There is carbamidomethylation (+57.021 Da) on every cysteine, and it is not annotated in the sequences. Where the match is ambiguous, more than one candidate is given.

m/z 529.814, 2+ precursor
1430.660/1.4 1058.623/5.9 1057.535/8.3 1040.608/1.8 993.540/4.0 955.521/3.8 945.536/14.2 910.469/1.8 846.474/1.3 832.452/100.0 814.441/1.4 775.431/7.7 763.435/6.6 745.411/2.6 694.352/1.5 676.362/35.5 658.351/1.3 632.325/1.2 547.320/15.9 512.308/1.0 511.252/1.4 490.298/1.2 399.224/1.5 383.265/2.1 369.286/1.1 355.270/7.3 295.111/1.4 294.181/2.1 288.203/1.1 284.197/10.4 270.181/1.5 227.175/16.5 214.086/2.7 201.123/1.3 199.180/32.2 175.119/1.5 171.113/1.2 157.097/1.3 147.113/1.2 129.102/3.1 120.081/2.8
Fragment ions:
175.119  y(1)
288.203  y(2)
490.298  y(4)
547.320  y(5)
676.362  y(6)
775.431  y(7)
832.452  y(8)
945.536  y(9)
227.175  b(2)
284.197  b(3)
383.265  b(4)
512.308  b(5)
658.351  y(6)-H2O
814.441  y(8)-H2O
199.180  a(2)
355.270  a(4)
1058.623  precursor
129.102  int GV-CO
157.097  int GV
171.113  int LG
270.181  int LGV
399.224  int LGVE
Matches: {"LLGVEGTTLR": 0.99}
Modifications: none
Chemical formula: C46H83N13O15
Calculated monoisotopic mass: 1057.6132 Da
Intensity explained: 84%
Bonds covered: 8 of 9
Precursor neutral mass: 1057.613 Da
Residues whose order the peaks leave open: none

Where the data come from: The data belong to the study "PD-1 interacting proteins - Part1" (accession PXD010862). Species: Mus musculus. Conditions of this sample: material: CD4+ effector T cells; extract: Strep-Tactin affinity purification of PD-1 complexes. Digestion of the proteins employed trypsin. Instrument for these spectra: Orbitrap Fusion Lumos. These are deconvoluted peaks, so an ion of higher charge, the precursor included, can appear at its 1+ m/z.